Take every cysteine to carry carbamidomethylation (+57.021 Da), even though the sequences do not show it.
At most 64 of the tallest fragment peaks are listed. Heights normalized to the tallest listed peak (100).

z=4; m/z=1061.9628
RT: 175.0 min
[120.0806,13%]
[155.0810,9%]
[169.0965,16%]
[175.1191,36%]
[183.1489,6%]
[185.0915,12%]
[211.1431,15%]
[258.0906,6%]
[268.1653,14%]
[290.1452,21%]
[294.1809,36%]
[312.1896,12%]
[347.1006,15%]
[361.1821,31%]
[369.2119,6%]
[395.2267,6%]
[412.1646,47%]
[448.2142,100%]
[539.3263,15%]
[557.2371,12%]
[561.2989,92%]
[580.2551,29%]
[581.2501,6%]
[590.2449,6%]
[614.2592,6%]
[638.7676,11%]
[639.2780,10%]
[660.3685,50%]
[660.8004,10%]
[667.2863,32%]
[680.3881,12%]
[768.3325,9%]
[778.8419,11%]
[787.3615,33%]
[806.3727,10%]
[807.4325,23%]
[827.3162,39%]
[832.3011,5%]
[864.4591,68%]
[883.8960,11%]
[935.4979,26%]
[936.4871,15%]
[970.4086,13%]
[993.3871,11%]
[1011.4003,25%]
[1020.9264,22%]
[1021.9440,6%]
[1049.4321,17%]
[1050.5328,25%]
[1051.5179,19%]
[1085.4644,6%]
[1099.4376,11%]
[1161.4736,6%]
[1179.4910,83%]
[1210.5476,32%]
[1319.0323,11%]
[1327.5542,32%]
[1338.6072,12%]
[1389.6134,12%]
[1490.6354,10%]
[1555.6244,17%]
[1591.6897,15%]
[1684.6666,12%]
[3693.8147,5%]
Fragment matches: [(120.0806, "immonium F"), (155.0810, "b2"), (169.0965, "internal-PA"), (175.1191, "y1"), (183.1489, "internal-PL-CO"), (185.0915, "internal-PS"), (211.1431, "internal-PL"), (258.0906, "internal-PC"), (268.1653, "internal-PAV"), (290.1452, "y2"), (294.1809, "internal-PLT-H2O"), (312.1896, "internal-PLT"), (347.1006, "internal-CEG"), (361.1821, "y3"), (369.2119, "internal-TPAV"), (412.1646, "b4"), (448.2142, "y4"), (557.2371, "internal-PAVCE"), (561.2989, "y5"), (580.2551, "b6"), (614.2592, "internal-PAVCEG"), (660.3685, "y6"), (660.8004, "y12-H2O++"), (667.2863, "b7"), (807.4325, "y7"), (827.3162, "b8"), (864.4591, "y8"), (935.4979, "y9"), (993.3871, "b10-H2O"), (1011.4003, "b10"), (1020.9264, "y18++"), (1049.4321, "y19++"), (1161.4736, "b12-H2O"), (1179.4910, "b12"), (1210.5476, "y11"), (1319.0323, "y24-NH3++"), (1327.5542, "y24++"), (1338.6072, "y12"), (1389.6134, "b14")]
Candidate peptides:
1. GPPCPASCPSPAPLTTPAVCEGPCVEGCQCDAGFVLSADR, probability 99%
Calculated mass: 4243.8200 Da
Error: +0.5 ppm
Intensity explained: 78%
Backbone bonds with an ion: 22 of 39
From protein: IgGFc-binding protein (FCGBP, Q9Y6R7)
Order taken from the database: G1-P2, P3-C4, P5-A6, P9-S10, P11-A12, P13-L14, P17-E21, P23-C28, C30-D31

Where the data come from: This one is from Homo sapiens. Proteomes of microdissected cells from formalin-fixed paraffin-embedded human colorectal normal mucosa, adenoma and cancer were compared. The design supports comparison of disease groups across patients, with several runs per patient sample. Recorded for this sample: material: colorectal tissue, microdissected cells (FFPE); clinical group: adenoma. The technique used to fragment the peptides was HCD.